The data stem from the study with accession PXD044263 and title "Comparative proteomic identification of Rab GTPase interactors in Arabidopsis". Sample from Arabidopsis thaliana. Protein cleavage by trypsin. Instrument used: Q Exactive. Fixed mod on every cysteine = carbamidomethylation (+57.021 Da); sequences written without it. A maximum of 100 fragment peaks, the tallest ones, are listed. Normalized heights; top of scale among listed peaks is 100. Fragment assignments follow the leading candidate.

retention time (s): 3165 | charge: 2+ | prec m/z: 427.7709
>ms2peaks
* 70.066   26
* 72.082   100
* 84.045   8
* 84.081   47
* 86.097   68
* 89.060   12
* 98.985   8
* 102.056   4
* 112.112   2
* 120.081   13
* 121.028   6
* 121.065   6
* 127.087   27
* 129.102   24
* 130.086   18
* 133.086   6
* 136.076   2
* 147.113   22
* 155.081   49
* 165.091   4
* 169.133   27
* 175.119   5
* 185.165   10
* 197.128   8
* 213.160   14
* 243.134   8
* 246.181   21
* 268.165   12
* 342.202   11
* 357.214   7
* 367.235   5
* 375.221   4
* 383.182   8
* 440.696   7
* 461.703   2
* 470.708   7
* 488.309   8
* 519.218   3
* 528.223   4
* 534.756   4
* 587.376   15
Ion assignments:
70.066 a1
72.082 V immonium
84.045 E-18 immonium
84.081 K-17 immonium
86.097 L/I immonium
102.056 E immonium
127.087 a2
129.102 y1-18
130.086 y1-17
147.113 y1
155.081 b2
185.165 int. IV-28
213.160 int. IV
243.134 int. IE
246.181 y2
268.165 b3
342.202 int. VIE
357.214 y3-18
367.235 b4
375.221 y3
488.309 y4
587.376 y5
ID: [Delta:H(2)C(2)]-AGIVIEVK, very likely
Modifications: an acetaldehyde adduct on the N-terminus
Calculated mass: 853.5273 Da
Precursor error: -0.1 ppm
Intensity explained: 79%
Bonds covered: 6 of 7
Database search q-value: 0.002
Observed mass: 853.527 Da
Order taken from the database: A1-G2